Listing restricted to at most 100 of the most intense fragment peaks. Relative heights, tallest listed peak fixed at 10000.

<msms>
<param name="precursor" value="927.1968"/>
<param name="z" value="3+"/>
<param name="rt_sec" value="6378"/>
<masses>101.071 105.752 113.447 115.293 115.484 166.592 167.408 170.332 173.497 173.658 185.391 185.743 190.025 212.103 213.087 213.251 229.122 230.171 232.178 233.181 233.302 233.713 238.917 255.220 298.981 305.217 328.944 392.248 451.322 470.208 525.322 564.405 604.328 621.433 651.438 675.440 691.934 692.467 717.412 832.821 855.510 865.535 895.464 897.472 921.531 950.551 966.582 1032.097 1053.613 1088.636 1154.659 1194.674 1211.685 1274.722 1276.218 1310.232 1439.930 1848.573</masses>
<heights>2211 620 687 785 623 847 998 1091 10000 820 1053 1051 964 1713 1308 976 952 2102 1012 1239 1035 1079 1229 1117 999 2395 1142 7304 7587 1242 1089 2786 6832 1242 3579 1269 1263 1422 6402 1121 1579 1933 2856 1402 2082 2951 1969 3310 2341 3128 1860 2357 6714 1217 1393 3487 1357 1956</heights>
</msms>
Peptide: [+304.2071]-SPDLPNAAQAQK[+304.2071]EEQLK[+304.2071]
Posterior probability: 99%
Mass error: -0.4 ppm
Matched intensity: 43%
Bonds covered: 9 of 16
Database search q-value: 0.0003
Source protein: SWI/SNF-related matrix-associated actin-dependent regulator of chromatin subfamily A member 5 (Smarca5, Q91ZW3)
Position in protein: 802-818
Taxon: Mus musculus
Precursor neutral mass: 2778.569 Da
Order not fixed by the main ion series: P2-D3, P5-A8, Q9-Q11
Labelled peaks: 451.322 = y1, 564.405 = y2, 692.467 = y3, 950.551 = y5, 691.934 = y6(2+), 855.510 = y9(2+), 1032.097 = y13(2+), 1088.636 = y14(2+), 1194.674 = y16(2+), 392.248 = b1, 604.328 = b3, 717.412 = b4, 675.440 = y3-NH3, 921.531 = parent-NH3(3+), 101.071 = imm(Q), 305.217 = tag ion

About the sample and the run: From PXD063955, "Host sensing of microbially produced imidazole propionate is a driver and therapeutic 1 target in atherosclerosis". Biological source: Mus musculus. The proteins underwent trypsin digestion. The instrument was Orbitrap Fusion, and the fragmentation method was HCD.